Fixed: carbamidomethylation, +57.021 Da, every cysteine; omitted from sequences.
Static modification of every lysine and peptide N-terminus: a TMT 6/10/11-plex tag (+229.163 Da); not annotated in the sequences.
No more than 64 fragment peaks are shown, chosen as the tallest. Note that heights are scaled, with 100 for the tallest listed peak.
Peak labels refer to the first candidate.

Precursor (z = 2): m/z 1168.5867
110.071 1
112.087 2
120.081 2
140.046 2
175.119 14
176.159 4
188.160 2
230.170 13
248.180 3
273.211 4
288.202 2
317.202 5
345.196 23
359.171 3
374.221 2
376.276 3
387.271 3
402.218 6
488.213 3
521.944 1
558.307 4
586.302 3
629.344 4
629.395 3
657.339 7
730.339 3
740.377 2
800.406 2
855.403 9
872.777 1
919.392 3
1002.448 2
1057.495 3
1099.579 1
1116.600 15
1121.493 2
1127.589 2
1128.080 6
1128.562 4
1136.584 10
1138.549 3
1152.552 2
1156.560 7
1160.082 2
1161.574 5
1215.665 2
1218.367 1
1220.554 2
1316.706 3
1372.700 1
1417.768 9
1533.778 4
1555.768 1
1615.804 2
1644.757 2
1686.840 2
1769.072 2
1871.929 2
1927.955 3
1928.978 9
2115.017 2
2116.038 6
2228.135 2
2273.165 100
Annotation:
| m/z | ion |
|---|---|
| 175.119 | y(1) +R |
| 288.202 | y(2) +L |
| 387.271 | y(3) +V |
| 629.395 | y(5) +LE |
| 1116.600 | y(9) |
| 1215.665 | y(10) +V |
| 1316.706 | y(11) +T |
| 1417.768 | y(12) +T |
| 345.196 | b(1) +D |
| 402.218 | b(2) +G |
| 586.302 | b(4) +PS |
| 657.339 | b(5) +A |
| 919.392 | b(7) +M[+15.9949]D |
| 1121.493 | b(9) +TT |
| 1220.554 | b(10) +V |
| 1099.579 | y(9)-17 |
| 740.377 | b(6)-64 |
| 855.403 | b(7)-64 |
| 1002.448 | b(8)-18 |
| 1057.495 | b(9)-64 |
| 1156.560 | b(10)-64 |
| 317.202 | a(1) |
| 374.221 | a(2) |
| 558.307 | a(4) |
| 629.344 | a(5) |
| 1136.584 | precursor-64^2 |
| 1160.082 | precursor-17^2 |
| 359.171 | int(PFN) |
| 488.213 | int(PFNE) |
| 730.339 | int(PFNELE) |
| 112.087 | imm(R-17) |
| 120.081 | imm(F) |
| 230.170 | cleaved tag |
Match: DGPSAM[+15.9949]DTTVPFNELEVLR 99%
PTMs: oxidation on M6; Calculated mass: 2335.1569 Da; Intensity explained: 49%; Backbone bonds with an ion: 12 of 18; From protein: Leucine--tRNA ligase (NEMVEDRAFT_v1g107236, A7S771); Position in protein: 265-283; Protein's organism: Nematostella vectensis; Measured neutral mass: 2335.159 Da; Residues whose order the peaks leave open: P3-S4, M6-D7, P11-E14, L15-E16

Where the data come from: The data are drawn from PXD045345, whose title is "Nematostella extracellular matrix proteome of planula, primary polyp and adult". Biological source: Nematostella vectensis. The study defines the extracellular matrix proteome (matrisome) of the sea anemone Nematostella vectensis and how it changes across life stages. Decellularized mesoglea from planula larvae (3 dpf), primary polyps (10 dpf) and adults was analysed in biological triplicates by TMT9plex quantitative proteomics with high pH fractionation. Sample conditions: material: decellularized mesoglea (extracellular matrix). The digest was prepared with trypsin. Instrument: Q Exactive.